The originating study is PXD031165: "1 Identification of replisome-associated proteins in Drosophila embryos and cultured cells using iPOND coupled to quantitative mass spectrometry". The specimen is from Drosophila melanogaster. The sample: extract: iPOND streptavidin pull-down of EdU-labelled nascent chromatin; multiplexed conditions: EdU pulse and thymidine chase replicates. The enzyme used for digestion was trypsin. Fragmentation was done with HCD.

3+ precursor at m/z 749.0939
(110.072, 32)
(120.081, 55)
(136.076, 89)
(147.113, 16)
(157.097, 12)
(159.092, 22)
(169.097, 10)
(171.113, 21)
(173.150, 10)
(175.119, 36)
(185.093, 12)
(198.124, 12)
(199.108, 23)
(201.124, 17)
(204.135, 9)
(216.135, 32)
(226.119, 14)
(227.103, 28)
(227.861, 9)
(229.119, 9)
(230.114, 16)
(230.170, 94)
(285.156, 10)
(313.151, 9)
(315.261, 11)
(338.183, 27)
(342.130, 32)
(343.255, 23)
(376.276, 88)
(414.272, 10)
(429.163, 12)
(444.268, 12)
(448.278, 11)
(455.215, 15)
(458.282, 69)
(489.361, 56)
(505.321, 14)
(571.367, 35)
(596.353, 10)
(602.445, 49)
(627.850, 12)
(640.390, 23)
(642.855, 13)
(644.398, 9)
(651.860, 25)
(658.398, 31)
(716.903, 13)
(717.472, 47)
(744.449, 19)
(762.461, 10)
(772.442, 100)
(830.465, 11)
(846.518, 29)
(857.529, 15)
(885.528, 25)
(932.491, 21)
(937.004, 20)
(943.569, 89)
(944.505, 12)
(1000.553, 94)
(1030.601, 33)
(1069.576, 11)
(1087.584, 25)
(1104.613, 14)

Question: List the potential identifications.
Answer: LDLSNLDSK[TMT6plex]SPEDLLK[TMT6plex]
Estimated confidence: 0.99

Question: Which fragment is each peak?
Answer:
ion	m/z
y1	376.276
y2	489.361
y3	602.445
y4	717.472
y5	846.518
y6	943.569
y7	1030.601
b2	229.119
b10++	651.860
b10-H2O++	642.855
a2	201.124
internal PED	342.130
internal SPED	429.163
internal PEDL	455.215
tag ion	230.170

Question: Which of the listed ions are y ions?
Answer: y1, y2, y3, y4, y5, y6 and y7.

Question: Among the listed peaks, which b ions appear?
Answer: b2 and b10.

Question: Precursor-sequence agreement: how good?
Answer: The error is -0.9 ppm, given a calculated m/z of 749.0946.